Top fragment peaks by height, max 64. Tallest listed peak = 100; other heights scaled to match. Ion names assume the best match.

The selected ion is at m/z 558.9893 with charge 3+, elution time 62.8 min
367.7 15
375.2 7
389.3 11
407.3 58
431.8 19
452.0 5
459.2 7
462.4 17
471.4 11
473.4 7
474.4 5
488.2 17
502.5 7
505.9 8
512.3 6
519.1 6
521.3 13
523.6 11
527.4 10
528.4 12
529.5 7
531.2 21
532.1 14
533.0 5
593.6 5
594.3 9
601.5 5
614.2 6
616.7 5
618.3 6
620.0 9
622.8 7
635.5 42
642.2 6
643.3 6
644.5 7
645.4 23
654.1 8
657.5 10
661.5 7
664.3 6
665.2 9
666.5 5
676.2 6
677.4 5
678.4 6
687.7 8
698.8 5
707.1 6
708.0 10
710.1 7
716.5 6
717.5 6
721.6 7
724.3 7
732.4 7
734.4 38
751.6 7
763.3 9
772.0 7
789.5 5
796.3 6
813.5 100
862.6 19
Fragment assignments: 389.3 = b3, 407.3 = y8^2+, 431.8 = b7^2+, 488.2 = b4, 521.3 = y10^2+, 531.2 = y5, 594.3 = y11^2+, 635.5 = b5, 645.4 = y6, 708.0 = y13^2+, 734.4 = b6, 813.5 = y8, 862.6 = b7
Interpretation: FLQVFVQPANVAITK 99%
Formula: C80H127N19O20
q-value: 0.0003
Neutral mass: 1673.946 Da

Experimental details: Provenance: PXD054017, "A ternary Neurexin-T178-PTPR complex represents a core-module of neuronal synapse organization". Organisms in this study: Mus musculus and Rattus norvegicus. Sample details: material: brain membrane fraction; genotype: NRX3 knockout; treatment: affinity purification with anti-NRX3; method: Orbitrap Elite, CID top10. Digestion was done with trypsin. The technique used to fragment the peptides was CID. Fragment masses are of low resolution, good to about 0.5 m/z.